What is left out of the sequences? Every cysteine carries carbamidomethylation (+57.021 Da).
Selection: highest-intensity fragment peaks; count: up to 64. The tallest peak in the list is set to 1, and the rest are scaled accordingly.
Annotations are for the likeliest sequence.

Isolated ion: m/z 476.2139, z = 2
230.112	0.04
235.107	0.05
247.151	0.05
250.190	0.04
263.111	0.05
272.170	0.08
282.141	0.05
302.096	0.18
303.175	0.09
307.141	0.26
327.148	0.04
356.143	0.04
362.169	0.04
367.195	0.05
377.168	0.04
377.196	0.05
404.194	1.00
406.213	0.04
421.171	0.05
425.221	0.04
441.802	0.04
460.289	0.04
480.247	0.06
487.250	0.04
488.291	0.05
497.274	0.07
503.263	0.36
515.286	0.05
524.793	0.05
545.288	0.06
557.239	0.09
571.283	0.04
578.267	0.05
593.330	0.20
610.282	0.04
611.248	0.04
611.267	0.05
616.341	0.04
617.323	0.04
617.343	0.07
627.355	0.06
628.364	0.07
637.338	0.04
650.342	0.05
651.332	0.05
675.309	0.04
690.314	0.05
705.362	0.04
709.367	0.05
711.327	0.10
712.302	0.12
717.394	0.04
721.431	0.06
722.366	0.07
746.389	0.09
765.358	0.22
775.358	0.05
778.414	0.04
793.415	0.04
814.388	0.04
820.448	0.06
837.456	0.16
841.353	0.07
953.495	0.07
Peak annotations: y2 at 307.141, y3 at 404.194, y4 at 503.263, y6 at 765.358, b3 at 302.096, DFV internal at 362.169
Assignment: GEDFVPCK (confidence 0.99)
Mass error: -3.7 ppm; Share of listed intensity explained: 38%; Cleavages seen: 5 of 7; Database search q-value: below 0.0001; Neutral mass: 950.413 Da; Residues whose order the peaks leave open: G1-E2, C7-K8

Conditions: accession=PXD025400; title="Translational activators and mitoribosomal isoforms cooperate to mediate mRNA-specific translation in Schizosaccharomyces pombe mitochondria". The sample originates from Schizosaccharomyces pombe 927. Sample details: material: mitochondria; extract: anti-cMyc immunoprecipitate. Protein cleavage by trypsin. The data come from timsTOF Pro.